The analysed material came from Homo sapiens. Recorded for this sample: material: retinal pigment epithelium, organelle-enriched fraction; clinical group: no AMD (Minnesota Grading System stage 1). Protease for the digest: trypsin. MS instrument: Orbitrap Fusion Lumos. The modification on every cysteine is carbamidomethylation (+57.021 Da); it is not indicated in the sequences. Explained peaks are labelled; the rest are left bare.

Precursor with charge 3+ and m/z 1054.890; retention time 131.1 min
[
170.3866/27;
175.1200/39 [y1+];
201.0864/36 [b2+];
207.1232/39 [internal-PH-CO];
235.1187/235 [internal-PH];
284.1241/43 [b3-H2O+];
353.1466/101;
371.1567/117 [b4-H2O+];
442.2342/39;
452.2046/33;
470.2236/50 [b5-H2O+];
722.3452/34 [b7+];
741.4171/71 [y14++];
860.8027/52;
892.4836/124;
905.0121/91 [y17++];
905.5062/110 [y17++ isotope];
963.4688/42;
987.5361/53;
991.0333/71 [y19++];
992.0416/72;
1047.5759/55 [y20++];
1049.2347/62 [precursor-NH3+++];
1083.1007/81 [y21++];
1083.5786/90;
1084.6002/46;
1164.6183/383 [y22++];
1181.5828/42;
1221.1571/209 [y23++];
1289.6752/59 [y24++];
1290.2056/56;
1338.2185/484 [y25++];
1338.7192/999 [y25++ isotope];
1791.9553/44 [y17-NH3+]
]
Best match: EATSVPHIYAIGDVVEGRPELTPIAIMAGR (very likely, 90%)
Modified residues: none
Explained intensity: 81%
Bond coverage: 11 of 29
Source protein: Thioredoxin reductase 2, mitochondrial (TXNRD2, Q9NNW7)
Protein's organism: Homo sapiens